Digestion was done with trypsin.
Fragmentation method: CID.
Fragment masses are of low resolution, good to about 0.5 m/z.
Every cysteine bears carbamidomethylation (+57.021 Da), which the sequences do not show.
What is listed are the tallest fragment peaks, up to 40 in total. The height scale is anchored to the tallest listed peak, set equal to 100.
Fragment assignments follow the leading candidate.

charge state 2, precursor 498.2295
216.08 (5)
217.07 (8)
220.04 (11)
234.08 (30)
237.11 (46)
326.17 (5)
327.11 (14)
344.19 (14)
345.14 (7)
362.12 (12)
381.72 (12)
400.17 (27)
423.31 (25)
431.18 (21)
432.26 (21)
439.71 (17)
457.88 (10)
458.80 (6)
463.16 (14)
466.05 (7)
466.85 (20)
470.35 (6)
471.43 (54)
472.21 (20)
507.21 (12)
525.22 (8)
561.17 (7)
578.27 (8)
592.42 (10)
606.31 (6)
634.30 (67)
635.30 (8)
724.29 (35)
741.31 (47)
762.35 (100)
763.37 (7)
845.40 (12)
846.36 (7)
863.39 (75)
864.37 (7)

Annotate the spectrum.
234.08 = y2+ +TN, 362.12 = y3+ +Q, 525.22 = y4+ +Y, 237.11 = b2+ +VH, 400.17 = b3+ +Y, 634.30 = b5+ +AY, 762.35 = b6+ +Q, 381.72 = b6++, 863.39 = b7+ +T, 216.08 = y2-H2O+, 217.07 = y2-NH3+, 344.19 = y3-H2O+, 507.21 = y4-H2O+, 578.27 = y5-H2O+, 439.71 = y7-H2O++, 220.04 = b2-NH3+, 845.40 = b7-H2O+, 606.31 = a5+, 635.30 = b5+ iso1, 763.37 = b6+ iso1, 864.37 = b7+ iso1

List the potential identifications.
VHYAYQTN [0.99]